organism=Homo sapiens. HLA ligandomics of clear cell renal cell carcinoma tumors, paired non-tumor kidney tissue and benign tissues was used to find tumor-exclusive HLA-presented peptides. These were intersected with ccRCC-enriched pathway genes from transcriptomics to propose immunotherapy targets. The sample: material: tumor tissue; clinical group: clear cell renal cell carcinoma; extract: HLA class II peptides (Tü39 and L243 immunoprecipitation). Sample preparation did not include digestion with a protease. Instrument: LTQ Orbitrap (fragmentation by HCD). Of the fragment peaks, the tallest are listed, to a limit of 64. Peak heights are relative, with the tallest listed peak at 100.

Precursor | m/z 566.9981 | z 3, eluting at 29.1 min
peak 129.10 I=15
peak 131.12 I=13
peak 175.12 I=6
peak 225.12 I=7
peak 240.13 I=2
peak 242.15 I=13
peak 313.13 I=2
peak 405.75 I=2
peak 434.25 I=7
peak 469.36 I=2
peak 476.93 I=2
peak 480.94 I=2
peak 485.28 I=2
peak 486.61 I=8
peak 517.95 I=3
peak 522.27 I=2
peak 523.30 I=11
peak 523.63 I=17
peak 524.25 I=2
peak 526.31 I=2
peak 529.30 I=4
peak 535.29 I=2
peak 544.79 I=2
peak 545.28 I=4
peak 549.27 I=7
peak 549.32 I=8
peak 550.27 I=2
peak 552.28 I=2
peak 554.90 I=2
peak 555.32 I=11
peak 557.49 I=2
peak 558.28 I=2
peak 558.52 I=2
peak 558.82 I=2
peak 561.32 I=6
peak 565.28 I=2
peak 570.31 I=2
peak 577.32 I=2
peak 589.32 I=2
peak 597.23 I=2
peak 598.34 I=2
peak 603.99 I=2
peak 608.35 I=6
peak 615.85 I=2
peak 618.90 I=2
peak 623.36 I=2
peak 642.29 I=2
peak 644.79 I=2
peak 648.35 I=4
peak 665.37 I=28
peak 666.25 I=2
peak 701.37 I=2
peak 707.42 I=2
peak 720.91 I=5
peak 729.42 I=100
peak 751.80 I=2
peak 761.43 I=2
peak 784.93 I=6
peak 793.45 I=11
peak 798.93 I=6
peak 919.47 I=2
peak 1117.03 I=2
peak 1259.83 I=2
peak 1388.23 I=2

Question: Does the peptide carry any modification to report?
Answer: Negative.

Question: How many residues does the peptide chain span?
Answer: Number of residues: 14.

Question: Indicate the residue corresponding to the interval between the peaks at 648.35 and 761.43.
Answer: Here the gap is 113.08, a match for leucine or isoleucine (L/I) with its residue mass of 113.08.

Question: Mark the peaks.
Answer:
- 175.12: y1
- 434.25: y3
- 549.27: y4
- 648.35: y5
- 761.43: y6
- 558.82: y9²⁺
- 608.35: y10²⁺
- 665.37: y11²⁺
- 729.42: y12²⁺
- 486.61: y12³⁺
- 793.45: y13²⁺
- 529.30: y13³⁺
- 242.15: b2
- 405.75: b7²⁺
- 720.91: y12-NH3²⁺
- 784.93: y13-NH3²⁺
- 225.12: b2-NH3
- 561.32: precursor-NH3³⁺

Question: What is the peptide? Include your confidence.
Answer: LQKNVRAQLVDMKR
Conf.: 0.99
Could also be: none